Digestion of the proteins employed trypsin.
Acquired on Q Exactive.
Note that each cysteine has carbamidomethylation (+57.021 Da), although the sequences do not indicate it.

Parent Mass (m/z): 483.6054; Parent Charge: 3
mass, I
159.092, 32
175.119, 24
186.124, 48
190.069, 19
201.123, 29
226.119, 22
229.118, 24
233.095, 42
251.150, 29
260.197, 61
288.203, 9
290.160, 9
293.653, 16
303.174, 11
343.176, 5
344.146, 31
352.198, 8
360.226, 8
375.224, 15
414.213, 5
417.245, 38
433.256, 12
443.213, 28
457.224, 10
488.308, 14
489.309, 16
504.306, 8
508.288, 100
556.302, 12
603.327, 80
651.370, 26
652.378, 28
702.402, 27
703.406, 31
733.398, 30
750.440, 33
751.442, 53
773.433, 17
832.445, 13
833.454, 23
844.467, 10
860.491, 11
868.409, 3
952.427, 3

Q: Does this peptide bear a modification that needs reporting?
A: No modification to report.

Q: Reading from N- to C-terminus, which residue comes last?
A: The residue is lysine (K).

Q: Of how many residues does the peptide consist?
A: The peptide is 14 residues long.

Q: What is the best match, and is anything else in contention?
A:
- HITVGPAGIWGVNK (99%)

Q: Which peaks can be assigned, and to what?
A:
m/z 159.09: W immonium
m/z 226.12: int GPA
m/z 251.15: b2
m/z 293.65: y5-NH3++
m/z 303.17: b6++
m/z 343.18: int WGV
m/z 352.20: b3
m/z 360.23: y3
m/z 414.21: int GIWG
m/z 417.25: y4
m/z 433.26: b4-H2O
m/z 508.29: b5
m/z 603.33: y5
m/z 733.40: b8
m/z 773.43: y7
m/z 844.47: y8

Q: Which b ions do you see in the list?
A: b2, b3, b5, b6 and b8.